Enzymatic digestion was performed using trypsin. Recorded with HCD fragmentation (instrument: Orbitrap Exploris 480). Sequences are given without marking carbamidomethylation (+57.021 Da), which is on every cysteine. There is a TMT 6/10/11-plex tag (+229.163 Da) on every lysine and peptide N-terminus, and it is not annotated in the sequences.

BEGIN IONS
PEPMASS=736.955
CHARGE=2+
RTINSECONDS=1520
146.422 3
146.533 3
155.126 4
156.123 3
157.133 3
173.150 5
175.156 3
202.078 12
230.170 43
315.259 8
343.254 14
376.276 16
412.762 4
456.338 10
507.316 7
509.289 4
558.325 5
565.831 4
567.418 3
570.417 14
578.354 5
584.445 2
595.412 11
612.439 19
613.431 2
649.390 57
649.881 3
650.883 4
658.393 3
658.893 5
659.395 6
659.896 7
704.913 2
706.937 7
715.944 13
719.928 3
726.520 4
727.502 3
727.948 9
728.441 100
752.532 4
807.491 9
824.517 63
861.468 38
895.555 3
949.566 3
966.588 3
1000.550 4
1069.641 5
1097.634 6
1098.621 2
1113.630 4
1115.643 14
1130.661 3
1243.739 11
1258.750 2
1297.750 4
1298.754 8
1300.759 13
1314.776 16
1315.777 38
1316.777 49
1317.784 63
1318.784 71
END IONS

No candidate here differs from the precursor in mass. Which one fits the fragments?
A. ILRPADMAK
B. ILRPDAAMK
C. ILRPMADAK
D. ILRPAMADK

The answer is B. b and y ions matched: 11 for A, 16 for B, 9 for C and 9 for D.

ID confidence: almost certain
Marked peaks: 230.17 is whole tag, 315.26 is a1, 343.25 is b1, 376.28 is y1, 412.76 is b5^2, 456.34 is b2, 507.32 is y2, 509.29 is y7^2, 565.83 is y8^2, 578.35 is y3, 584.45 is a3, 595.41 is b3-NH3, 612.44 is b3, 649.39 is y4, 727.95 is precursor-H2O^2, 728.44 is precursor-NH3^2, 807.49 is b5-NH3, 824.52 is b5, 861.47 is y6, 895.56 is b6, 949.57 is b7-NH3, 966.59 is b7, 1000.55 is y7-NH3, 1069.64 is a8, 1097.63 is b8, 1113.63 is y8-NH3, 1130.66 is y8